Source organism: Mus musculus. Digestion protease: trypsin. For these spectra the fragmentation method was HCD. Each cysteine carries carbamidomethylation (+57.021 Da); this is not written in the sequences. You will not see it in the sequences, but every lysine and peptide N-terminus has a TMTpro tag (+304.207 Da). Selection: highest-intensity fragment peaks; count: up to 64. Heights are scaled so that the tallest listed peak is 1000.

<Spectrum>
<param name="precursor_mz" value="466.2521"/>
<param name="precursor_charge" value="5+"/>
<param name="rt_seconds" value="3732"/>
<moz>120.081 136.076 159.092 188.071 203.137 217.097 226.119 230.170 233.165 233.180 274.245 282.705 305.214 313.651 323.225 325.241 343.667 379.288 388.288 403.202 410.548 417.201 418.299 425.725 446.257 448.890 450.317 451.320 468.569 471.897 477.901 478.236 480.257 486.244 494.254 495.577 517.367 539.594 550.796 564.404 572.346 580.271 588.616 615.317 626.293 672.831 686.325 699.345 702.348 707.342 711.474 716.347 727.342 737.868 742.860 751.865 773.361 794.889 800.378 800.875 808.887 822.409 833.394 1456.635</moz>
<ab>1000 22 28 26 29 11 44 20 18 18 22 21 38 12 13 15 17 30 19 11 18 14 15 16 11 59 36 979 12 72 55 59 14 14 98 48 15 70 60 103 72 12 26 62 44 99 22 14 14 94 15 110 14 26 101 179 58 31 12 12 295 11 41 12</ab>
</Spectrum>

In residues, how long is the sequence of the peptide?
Length: 14 residues.

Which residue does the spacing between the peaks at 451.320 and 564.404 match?
The spacing comes out at 113.084. That corresponds to leucine or isoleucine (L/I), residue mass 113.084.

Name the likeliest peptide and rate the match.
REEMHLEDSANFIK, probability 99%

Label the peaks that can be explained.
y1+	451.320
y2+	564.404
y2++	282.705
y3+	711.474
b4++	425.725
b5++	494.254
b6++	550.796
b7++	615.317
b7+++	410.548
b8++	672.831
b8+++	448.890
b9++	716.347
b9+++	477.901
b10++	751.865
b11++	808.887
b11+++	539.594
b12+++	588.616
b2-H2O+	572.346
b9-H2O++	707.342
b10-H2O++	742.860
b11-NH3++	800.378
immonium F	120.081
intact tag	305.214
b9+++ 13C	478.236
b11-NH3++ 13C	800.875

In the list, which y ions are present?
y1, y2 and y3.

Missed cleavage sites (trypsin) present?
Uncut after R1; total 1.

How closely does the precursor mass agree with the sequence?
The expected m/z is 466.2520, making the error +0.2 ppm.